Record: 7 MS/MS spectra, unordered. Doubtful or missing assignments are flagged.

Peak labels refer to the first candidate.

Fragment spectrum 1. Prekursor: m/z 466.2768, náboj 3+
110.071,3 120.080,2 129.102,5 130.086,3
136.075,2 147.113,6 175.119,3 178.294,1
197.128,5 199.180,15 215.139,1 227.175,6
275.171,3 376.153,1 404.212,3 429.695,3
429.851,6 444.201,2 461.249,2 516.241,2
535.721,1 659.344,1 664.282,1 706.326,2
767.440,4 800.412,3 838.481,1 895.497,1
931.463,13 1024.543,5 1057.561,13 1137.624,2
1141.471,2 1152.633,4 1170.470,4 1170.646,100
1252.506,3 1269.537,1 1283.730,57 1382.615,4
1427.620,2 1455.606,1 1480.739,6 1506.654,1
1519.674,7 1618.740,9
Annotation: 147.113 (y(1)+ +K), 404.212 (y(4)+ +AGE), 800.412 (y(8)+), 1057.561 (y(10)+ +TR), 1170.646 (y(11)+ +L), 1283.730 (y(12)+ +L), 227.175 (b(2)+ +IL), 129.102 (y(1)-H2O+), 130.086 (y(1)-NH3+), 1152.633 (y(11)-H2O+), 199.180 (a(2)+), 197.128 (internal-LT-H2O), 215.139 (internal-LT)
Candidate peptides: {"ILLTRPAVEAGEK": "very strong"}
Observed mass: 1395.809 Da

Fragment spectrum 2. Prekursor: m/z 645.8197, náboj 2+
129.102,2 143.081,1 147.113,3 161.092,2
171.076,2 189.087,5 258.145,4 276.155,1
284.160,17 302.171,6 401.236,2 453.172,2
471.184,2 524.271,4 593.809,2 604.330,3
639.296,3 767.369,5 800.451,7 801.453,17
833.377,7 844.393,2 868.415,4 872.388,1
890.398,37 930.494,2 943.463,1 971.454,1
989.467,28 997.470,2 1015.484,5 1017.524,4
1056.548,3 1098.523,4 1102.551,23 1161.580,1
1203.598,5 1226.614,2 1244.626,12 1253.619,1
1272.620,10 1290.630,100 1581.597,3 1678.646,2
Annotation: 147.113 (y(1)+ +K), 1102.551 (y(10)+), 1203.598 (y(11)+ +T), 189.087 (b(2)+ +ST), 129.102 (y(1)-H2O+), 171.076 (b(2)-H2O+), 161.092 (a(2)+), 1290.630 (precursor+)
Candidate peptides: {"STTSTPHDAVFK": "strong"}
Observed mass: 1289.625 Da

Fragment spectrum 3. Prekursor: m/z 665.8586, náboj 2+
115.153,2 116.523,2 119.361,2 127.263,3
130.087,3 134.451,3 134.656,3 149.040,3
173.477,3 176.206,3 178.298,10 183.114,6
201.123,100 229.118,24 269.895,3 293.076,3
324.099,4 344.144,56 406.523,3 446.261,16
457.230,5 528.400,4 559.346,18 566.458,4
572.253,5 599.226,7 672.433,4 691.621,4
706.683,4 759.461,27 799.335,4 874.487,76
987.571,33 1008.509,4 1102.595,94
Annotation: 446.261 (y(4)+), 874.487 (y(8)+), 987.571 (y(9)+ +I), 1102.595 (y(10)+ +D), 229.118 (b(2)+ +LD), 344.144 (b(3)+ +D), 457.230 (b(4)+ +I), 130.087 (y(1)-NH3+), 201.123 (a(2)+)
Candidate peptides: {"LDDIELVSEVAK": "weak", "LDIDELVSEVAK": "very weak"}
Observed mass: 1329.703 Da

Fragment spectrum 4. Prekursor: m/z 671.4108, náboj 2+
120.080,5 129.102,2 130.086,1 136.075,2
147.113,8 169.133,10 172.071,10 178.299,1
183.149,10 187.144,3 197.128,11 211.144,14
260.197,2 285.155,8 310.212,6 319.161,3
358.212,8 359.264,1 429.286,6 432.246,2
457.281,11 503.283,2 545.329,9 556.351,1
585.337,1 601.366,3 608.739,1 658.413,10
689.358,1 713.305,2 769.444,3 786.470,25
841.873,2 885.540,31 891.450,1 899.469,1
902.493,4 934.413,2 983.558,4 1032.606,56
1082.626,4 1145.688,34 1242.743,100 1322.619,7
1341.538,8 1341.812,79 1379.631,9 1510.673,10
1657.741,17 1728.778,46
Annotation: 147.113 (y(1)+ +K), 260.197 (y(2)+ +I), 359.264 (y(3)+ +V), 545.329 (y(5)+ +GE), 658.413 (y(6)+ +I), 786.470 (y(7)+ +Q), 885.540 (y(8)+ +V), 1032.606 (y(9)+ +F), 1145.688 (y(10)+ +L), 1242.743 (y(11)+ +P), 197.128 (b(2)+ +VP), 310.212 (b(3)+ +L), 457.281 (b(4)+ +F), 556.351 (b(5)+ +V), 983.558 (b(9)+), 1082.626 (b(10)+ +V), 129.102 (y(1)-H2O+), 130.086 (y(1)-NH3+), 769.444 (y(7)-NH3+), 169.133 (a(2)+), 429.286 (a(4)+), 1341.812 (precursor+), 183.149 (internal-PL-CO), 211.144 (internal-PL), 358.212 (internal-PLF), 585.337 (internal-PLFVQ), 120.080 (imm(F))
Candidate peptides: {"VPLFVQIGEVIK": "very strong"}
Observed mass: 1340.807 Da

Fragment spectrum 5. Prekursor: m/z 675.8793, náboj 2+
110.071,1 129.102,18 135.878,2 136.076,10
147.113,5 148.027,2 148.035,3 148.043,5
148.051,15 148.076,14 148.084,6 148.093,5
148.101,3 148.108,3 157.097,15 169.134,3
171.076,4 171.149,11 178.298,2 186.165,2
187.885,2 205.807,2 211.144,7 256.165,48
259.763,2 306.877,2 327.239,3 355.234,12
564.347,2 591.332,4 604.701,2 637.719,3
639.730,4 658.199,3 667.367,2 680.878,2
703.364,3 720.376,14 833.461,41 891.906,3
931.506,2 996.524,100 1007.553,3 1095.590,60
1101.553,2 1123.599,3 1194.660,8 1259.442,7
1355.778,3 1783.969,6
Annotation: 147.113 (y(1)+ +K), 591.332 (y(5)+), 720.376 (y(6)+ +E), 833.461 (y(7)+ +L), 996.524 (y(8)+ +Y), 1095.590 (y(9)+ +V), 1194.660 (y(10)+ +V), 157.097 (b(2)+ +GV), 256.165 (b(3)+ +V), 355.234 (b(4)+ +V), 129.102 (a(2)+), 327.239 (a(4)+), 667.367 (precursor-NH3++), 136.076 (imm(Y))
Candidate peptides: {"GVVVYLETTIEK": "very strong"}
Observed mass: 1349.744 Da

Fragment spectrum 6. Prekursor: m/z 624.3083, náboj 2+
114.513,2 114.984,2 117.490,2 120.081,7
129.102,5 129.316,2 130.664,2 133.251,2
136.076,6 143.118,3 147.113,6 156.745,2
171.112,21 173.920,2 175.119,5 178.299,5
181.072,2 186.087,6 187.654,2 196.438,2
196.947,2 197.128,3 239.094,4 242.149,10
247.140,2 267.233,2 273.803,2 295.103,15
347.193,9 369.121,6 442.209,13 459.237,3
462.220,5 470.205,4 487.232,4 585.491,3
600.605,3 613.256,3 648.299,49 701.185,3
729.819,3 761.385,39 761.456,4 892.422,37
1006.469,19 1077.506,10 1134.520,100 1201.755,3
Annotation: 147.113 (y(1)+ +K), 347.193 (y(3)+ +AE), 462.220 (y(4)+ +D), 648.299 (y(5)+ +W), 761.385 (y(6)+ +I), 892.422 (y(7)+ +M), 1006.469 (y(8)+ +N), 1077.506 (y(9)+ +A), 1134.520 (y(10)+ +G), 171.112 (b(2)+ +IG), 242.149 (b(3)+ +A), 487.232 (b(5)+ +NM), 129.102 (y(1)-H2O+), 470.205 (b(5)-NH3+), 143.118 (a(2)+), 459.237 (a(5)+), 186.087 (internal-AN)
Candidate peptides: {"IGANMIWDAEK": "very strong"}
Observed mass: 1246.602 Da

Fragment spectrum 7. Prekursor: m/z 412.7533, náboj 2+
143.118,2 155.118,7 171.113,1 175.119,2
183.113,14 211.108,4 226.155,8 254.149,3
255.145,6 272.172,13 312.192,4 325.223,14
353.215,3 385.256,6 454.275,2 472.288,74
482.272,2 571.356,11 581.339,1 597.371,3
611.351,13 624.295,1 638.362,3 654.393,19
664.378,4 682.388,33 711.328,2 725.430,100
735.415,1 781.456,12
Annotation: 175.119 (y(1)+ +R), 272.172 (y(2)+ +P), 385.256 (y(3)+ +L), 725.430 (y(6)+ +KPD), 325.223 (b(3)+ +VKP), 255.145 (y(2)-NH3+), 482.272 (y(4)-H2O+)
Candidate peptides: {"VKPDLPR": "strong"}
Observed mass: 823.492 Da

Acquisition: Digestion: trypsin. Spectra were acquired on Orbitrap Fusion Lumos. Peaks come from MaxQuant's processed lists, in which most multiply charged fragments are given as 1+.